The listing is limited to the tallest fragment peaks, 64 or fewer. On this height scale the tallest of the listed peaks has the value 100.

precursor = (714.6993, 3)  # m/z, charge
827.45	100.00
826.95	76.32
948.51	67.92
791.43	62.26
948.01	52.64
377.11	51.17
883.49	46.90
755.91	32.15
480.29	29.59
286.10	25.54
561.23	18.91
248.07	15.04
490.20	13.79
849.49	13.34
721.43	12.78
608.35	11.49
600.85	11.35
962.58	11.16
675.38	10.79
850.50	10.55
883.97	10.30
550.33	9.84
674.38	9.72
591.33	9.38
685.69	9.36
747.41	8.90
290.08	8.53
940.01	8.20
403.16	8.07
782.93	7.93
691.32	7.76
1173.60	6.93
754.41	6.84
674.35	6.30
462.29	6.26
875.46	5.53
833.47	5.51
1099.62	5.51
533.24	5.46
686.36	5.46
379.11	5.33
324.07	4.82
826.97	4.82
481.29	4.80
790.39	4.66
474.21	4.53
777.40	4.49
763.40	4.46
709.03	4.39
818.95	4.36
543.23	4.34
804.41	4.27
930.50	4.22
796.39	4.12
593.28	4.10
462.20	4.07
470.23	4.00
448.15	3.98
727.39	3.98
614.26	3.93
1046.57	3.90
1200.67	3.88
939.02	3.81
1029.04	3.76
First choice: SC(cam)ELAAYFTHIQLQPVHK (prob. 0.65); or SC(cam)ELAAYFTHLQLQPVHK (prob. 0.35)
Neutral mass: 2141.076 Da
Ions assigned (first sequence): 827.45 is y14^2+i | 826.95 is y14^2 | 948.51 is y16^2+i | 791.43 is y13^2 | 948.01 is y16^2 | 377.11 is b3 | 883.49 is y15^2 | 755.91 is y12^2 | 480.29 is y4 | 561.23 is b5 | 248.07 is b2 | 490.20 is b4 | 849.49 is y7 | 721.43 is y6 | 608.35 is y5 | 600.85 is y10^2 | 962.58 is y8 | 550.33 is y9^2 | 674.38 is y11^2 | 591.33 is y5-NH3 | 685.69 is y17^3 | 290.08 is internal C(cam)E | 403.16 is internal C(cam)EL | 543.23 is b5-H2O | 462.20 is a4 | 614.26 is b6-H2O

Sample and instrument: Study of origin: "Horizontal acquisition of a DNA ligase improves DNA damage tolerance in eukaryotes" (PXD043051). Organism(s): Adineta vaga. The sample: material: whole animal soluble protein extract. The peptides result from digestion with trypsin. Data were collected on timsTOF Pro.